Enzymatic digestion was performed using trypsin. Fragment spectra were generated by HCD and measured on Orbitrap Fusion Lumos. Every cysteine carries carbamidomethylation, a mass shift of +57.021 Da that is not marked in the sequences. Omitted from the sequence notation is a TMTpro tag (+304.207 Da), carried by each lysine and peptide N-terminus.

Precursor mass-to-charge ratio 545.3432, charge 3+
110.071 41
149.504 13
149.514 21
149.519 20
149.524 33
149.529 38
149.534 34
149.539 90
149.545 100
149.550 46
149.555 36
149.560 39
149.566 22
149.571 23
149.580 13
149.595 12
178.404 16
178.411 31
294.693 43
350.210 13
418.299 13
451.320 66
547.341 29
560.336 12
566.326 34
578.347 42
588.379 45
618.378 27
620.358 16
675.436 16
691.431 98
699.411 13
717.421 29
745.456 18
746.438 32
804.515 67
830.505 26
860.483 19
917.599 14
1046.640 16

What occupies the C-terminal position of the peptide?
Lysine, K.

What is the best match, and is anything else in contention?
1. TATLIIEHK [firm]

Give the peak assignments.
mz,ion
110.071,imm H
294.693,y(2)^2
350.210,y(3)-H2O^2
451.320,y(1)
560.336,b(3)-H2O
578.347,b(3)
588.379,y(2)
691.431,b(4)
699.411,y(3)-H2O
717.421,y(3)
804.515,b(5)
830.505,y(4)
917.599,b(6)
1046.640,b(7)

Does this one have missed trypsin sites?
Zero missed sites.

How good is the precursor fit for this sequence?
Taking 545.3426 as the calculated m/z, the error equals +1.1 ppm.